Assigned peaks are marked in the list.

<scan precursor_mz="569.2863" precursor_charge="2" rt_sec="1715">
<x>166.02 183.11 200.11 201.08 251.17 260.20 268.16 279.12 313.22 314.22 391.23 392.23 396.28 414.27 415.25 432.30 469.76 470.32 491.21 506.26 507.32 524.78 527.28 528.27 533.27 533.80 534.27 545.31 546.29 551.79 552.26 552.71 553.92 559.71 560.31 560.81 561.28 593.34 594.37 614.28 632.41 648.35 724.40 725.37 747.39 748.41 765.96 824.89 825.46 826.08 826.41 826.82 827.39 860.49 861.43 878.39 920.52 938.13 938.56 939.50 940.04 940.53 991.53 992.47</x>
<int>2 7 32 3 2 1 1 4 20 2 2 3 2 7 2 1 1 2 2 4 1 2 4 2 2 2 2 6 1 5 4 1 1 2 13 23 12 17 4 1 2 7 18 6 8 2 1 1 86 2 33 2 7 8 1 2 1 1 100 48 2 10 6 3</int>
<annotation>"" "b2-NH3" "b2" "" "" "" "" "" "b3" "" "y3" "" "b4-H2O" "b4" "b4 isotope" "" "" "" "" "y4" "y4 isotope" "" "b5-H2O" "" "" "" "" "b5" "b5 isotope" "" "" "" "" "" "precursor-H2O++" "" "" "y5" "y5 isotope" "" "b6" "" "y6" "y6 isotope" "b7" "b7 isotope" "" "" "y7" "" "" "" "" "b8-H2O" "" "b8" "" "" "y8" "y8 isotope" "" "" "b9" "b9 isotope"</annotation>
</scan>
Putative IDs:
  AQITMSDMLK, 0.99
Modified residues: none; Formula: C47H84N12O16S2; Monoisotopic mass: 1136.5570 Da; Intensity explained: 73%; Bond coverage: 8 of 9; Residues the ladder does not order: A1-Q2

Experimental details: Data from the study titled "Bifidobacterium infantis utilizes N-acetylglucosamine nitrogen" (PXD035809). Species listed for the study: Bifidobacterium longum subsp. infantis and Bifidobacterium longum subsp. infantis ATCC 15697 = JCM 1222 = DSM 20088. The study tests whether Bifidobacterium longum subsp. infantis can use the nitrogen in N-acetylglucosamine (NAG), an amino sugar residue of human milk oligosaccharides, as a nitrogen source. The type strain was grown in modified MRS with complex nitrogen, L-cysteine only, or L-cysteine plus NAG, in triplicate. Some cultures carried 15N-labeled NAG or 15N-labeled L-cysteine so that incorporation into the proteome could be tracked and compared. The proteins had been digested by trypsin. Spectra from Orbitrap Fusion. Expect fragment mass errors of up to 0.5 m/z.